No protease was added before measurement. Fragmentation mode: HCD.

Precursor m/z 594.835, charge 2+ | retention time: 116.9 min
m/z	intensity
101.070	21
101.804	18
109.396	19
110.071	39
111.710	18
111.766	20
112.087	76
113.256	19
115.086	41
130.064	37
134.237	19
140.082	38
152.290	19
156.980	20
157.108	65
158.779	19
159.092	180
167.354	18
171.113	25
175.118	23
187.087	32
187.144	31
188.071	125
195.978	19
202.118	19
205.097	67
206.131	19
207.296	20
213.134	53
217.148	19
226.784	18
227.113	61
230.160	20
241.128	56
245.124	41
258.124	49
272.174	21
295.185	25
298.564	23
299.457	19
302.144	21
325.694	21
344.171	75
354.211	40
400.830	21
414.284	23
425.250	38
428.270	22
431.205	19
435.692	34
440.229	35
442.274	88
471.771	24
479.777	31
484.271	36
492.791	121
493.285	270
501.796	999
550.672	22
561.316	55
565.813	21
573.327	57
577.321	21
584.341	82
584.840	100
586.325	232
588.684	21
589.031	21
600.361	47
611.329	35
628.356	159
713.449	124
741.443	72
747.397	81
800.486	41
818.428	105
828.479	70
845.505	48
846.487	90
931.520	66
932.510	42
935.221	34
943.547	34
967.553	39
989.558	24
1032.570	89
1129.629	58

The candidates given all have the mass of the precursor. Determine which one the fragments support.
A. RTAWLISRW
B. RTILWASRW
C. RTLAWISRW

Choice C (RTLAWISRW).

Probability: 99%
Peak annotations:
205.097: y1
561.316: y4
747.397: y5
818.428: y6
931.520: y7
1032.570: y8
442.274: b4
628.356: b5
741.443: b6
828.479: b7
492.791: b8^2
187.087: y1-H2O
344.171: y2-NH3
431.205: y3-NH3
241.128: b2-NH3
354.211: b3-NH3
425.250: b4-NH3
611.329: b5-NH3
967.553: b8-NH3
484.271: b8-NH3^2
230.160: a2
414.284: a4
600.361: a5
713.449: a6
586.325: precursor-NH3^2
112.087: imm R-NH3
159.092: imm W